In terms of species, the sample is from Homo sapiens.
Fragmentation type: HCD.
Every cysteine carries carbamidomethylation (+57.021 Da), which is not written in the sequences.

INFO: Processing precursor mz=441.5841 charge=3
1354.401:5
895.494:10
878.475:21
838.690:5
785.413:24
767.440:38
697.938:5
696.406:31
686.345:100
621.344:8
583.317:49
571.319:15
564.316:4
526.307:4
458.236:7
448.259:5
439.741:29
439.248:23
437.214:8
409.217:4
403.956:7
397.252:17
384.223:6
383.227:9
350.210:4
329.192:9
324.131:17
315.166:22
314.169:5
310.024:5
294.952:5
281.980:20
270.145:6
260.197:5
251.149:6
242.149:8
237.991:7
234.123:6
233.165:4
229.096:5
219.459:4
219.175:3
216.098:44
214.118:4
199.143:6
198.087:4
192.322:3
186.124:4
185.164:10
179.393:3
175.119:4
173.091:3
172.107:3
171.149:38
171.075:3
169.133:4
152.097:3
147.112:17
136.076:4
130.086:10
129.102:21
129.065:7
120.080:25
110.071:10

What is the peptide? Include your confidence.
TNVIQALGEHLK
Match confidence: 0.99

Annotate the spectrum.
[(583.317, "y5"), (216.098, "b2"), (767.440, "y7"), (696.406, "y6"), (439.741, "y8-NH3 2+"), (439.248, "y8-H2O 2+"), (315.166, "b3"), (878.475, "y8-NH3"), (129.102, "y1-H2O"), (324.131, "int(GEH)"), (147.112, "y1"), (397.252, "y3"), (110.071, "Imm-H"), (130.086, "y1-NH3"), (895.494, "y8"), (437.214, "int(LGEH)"), (242.149, "int(IQ)"), (251.149, "int(HL)"), (384.223, "y7 2+"), (260.197, "y2"), (448.259, "y8 2+"), (186.124, "int(NV-CO)"), (526.307, "y4"), (198.087, "b2-H2O"), (214.118, "int(NV)")]

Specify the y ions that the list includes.
y1, y2, y3, y4, y5, y6, y7 and y8.